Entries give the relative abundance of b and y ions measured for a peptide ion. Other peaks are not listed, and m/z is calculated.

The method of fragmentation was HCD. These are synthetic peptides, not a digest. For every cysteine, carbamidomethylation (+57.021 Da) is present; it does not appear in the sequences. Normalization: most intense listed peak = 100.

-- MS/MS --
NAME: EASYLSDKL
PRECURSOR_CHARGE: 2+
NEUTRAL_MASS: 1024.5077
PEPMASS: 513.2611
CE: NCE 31
    m/z (Th)            I   Annotation
======================================
     132.102           16           y1
     201.087           18           b2
     260.197           39           y2
     288.119            6           b3
     375.224           24           y3
     462.256          100           y4
     575.340           89           y5
     738.403           22           y6
     825.435           40           y7
     896.472           10           y8

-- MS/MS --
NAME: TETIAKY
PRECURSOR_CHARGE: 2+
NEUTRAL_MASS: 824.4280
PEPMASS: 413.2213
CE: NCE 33
    m/z (Th)            I   Annotation
======================================
     182.081           48           y1
     231.098           97           b2
     298.176            4       y5(2+)
     310.176          100           y2
     332.145           14           b3
     381.213           85           y3
     494.297           23           y4
     595.345           50           y5
     644.361            4           b6
     724.388           10           y6

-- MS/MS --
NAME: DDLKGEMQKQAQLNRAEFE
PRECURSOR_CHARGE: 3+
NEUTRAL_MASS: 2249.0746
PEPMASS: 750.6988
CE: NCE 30
    m/z (Th)            I   Annotation
======================================
     148.060           23           y1
     231.061           22           b2
     295.129           29           y2
     344.145           10           b3
     472.240            6           b4
     529.262            7           b5
     587.282           18      b10(2+)
     603.299            3      y10(2+)
     622.801            9      b11(2+)
     651.310           10           y5
     658.304           18           b6
     667.347           19      y11(2+)
     686.830            5      b12(2+)
     731.376            7      y12(2+)
     743.372            9      b13(2+)
     765.353           35           y6
     789.345           15           b7
     796.896           15      y13(2+)
     861.417           11      y14(2+)
     878.437           48           y7
     889.928          100      y15(2+)
     913.963            5      b16(2+)
     917.403           16           b8
     953.976           40      y16(2+)
     978.484           24      b17(2+)
    1006.495           36           y8
    1010.518            6      y17(2+)
    1045.498           15           b9
    1052.018            7      b18(2+)
    1077.532           67           y9
    1205.591           26          y10
    1333.686            3          y11

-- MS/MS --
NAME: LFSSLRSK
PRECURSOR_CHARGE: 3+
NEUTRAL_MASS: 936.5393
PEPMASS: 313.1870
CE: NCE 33
    m/z (Th)            I   Annotation
======================================
     147.113           29           y1
     234.145           12           y2
     295.685           12       y5(2+)
     339.201           10       y6(2+)
     390.246           13           y3
     503.330           37           y4
     590.362           74           y5
     677.394          100           y6

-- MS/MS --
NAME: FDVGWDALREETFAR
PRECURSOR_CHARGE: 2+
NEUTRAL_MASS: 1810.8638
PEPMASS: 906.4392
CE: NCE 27
    m/z (Th)            I   Annotation
======================================
     175.119            4           y1
     246.156            1           y2
     494.272            4           y4
     546.793           23       y9(2+)
     623.315            2           y5
     725.857            1      y12(2+)
     752.357            1           y6
     775.392          100      y13(2+)
    1189.564            1          b10
    1318.606            2          b11
    1637.759            2          b14

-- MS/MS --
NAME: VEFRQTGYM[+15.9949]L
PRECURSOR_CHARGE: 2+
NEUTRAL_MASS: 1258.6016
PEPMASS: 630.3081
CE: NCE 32
    m/z (Th)            I   Annotation
======================================
     132.102            7           y1
     229.118           25           b2
     279.137           46           y2
     381.201            1       b6(2+)
     409.711            9       b7(2+)
     442.201            5           y3
     491.243            6       b8(2+)
     499.222            1           y4
     532.288           13           b4
     564.761            4       b9(2+)
     660.346           10           b5
     761.394           16           b6
     818.416           62           b7
     884.429            6           y7
     981.479          100           b8
    1031.498           20           y8
    1128.514            9           b9
    1160.541            6           y9

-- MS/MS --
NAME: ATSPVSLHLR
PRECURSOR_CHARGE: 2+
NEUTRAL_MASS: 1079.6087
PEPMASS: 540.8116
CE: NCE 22
    m/z (Th)            I   Annotation
======================================
     173.092            8           b2
     175.119            3           y1
     288.203            3           y2
     411.253           91       y7(2+)
     425.262            6           y3
     454.769          100       y8(2+)
     456.245            1           b5
     505.293           10       y9(2+)
     538.346            5           y4
     625.378           15           y5
     724.446            6           y6
     821.499           37           y7
     908.531           19           y8

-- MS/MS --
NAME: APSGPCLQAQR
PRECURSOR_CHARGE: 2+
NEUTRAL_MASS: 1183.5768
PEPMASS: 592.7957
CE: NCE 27
    m/z (Th)            I   Annotation
======================================
     169.097           15           b2
     175.119            6           y1
     256.129           10           b3
     303.178            4           y2
     313.151           10           b4
     374.215           11           y3
     436.724           25       y7(2+)
     465.235           13       y8(2+)
     502.273           13           y4
     508.751           14       y9(2+)
     557.277          100      y10(2+)
     615.357            9           y5
     683.318            3           b7
     775.388            7           y6
     811.377            3           b8
     872.441           22           y7
     882.414            1           b9
     929.462           23           y8
    1010.472            2          b10
    1016.494           39           y9
    1113.547            2          y10

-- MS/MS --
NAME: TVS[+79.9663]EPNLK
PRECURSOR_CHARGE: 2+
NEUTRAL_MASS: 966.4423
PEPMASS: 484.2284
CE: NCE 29
    m/z (Th)            I   Annotation
======================================
     147.113           19           y1
     201.123           81           b2
     260.197           12           y2
     368.122            4           b3
     374.240            6           y3
     433.705            8       y7(2+)
     471.293           92           y4
     600.335           20           y5
     767.333          100           y6

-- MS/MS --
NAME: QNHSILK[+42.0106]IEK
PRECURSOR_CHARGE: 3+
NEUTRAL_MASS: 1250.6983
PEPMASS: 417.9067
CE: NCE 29
    m/z (Th)            I   Annotation
======================================
     147.113           44           y1
     234.104            5       b4(2+)
     276.155           42           y2
     280.176           10       y4(2+)
     336.718            8       y5(2+)
     380.168            7           b3
     389.239           58           y3
     467.200           26           b4
     505.306            6       y8(2+)
     559.345          100           y4
     580.284           10           b5
     672.429           59           y5
     693.368           32           b6
     785.513            9           y6
     863.473            2           b7
     872.545           17           y7

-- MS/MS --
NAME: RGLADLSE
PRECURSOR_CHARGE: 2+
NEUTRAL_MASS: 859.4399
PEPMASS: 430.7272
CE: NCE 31
    m/z (Th)            I   Annotation
======================================
     148.060           40           y1
     235.092           23           y2
     398.251            5           b4
     513.278          100           b5
     626.362           29           b6
     713.394           16           b7

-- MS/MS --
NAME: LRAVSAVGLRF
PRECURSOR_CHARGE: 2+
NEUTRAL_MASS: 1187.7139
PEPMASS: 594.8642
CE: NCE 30
    m/z (Th)            I   Annotation
======================================
     166.086           74           y1
     270.192           36           b2
     322.187           11           y2
     341.230           11           b3
     440.298            6           b4
     492.293           15           y4
     512.325           92      b10(2+)
     538.322           23      y10(2+)
     591.361           19           y5
     598.367           26           b6
     662.398           13           y6
     697.436           30           b7
     749.430           45           y7
     754.457           30           b8
     848.499           28           y8
     867.541           17           b9
     919.536          100           y9

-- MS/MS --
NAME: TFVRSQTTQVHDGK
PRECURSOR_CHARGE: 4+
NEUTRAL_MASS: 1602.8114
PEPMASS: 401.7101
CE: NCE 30
    m/z (Th)            I   Annotation
======================================
     147.113           16           y1
     204.134           62           y2
     228.614           16       y4(2+)
     249.123           23           b2
     278.148           13       y5(2+)
     319.161           48           y3
     342.177            3       y6(2+)
     360.195            3       b6(2+)
     392.701           19       y7(2+)
     419.550            3      y11(3+)
     452.572           35      y12(3+)
     456.220          100           y4
     501.595            7      y13(3+)
     550.770            2      y10(2+)
     555.289           72           y5
     628.821           10      y11(2+)
     678.355            8      y12(2+)
     683.347           36           y6
     719.383           10           b6
     784.395           26           y7
     820.431            9           b7
     885.442            4           y8

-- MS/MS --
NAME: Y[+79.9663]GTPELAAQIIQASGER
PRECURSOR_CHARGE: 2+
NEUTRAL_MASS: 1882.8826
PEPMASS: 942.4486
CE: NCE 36
    m/z (Th)            I   Annotation
======================================
     175.119           24           y1
     301.058           11           b2
     304.162            2           y2
     361.183           12           y3
     402.106           30           b3
     448.215           25           y4
     519.252           35           y5
     628.201            5           b5
     647.311           49           y6
     741.286            3           b6
     741.899            2      y14(2+)
     760.395           77           y7
     812.323            4           b7
     873.479           53           y8
    1001.537           58           y9
    1011.418            1           b9
    1072.575          100          y10
    1143.612           89          y11
    1256.696           43          y12
    1385.738           12          y13
    1482.791           15          y14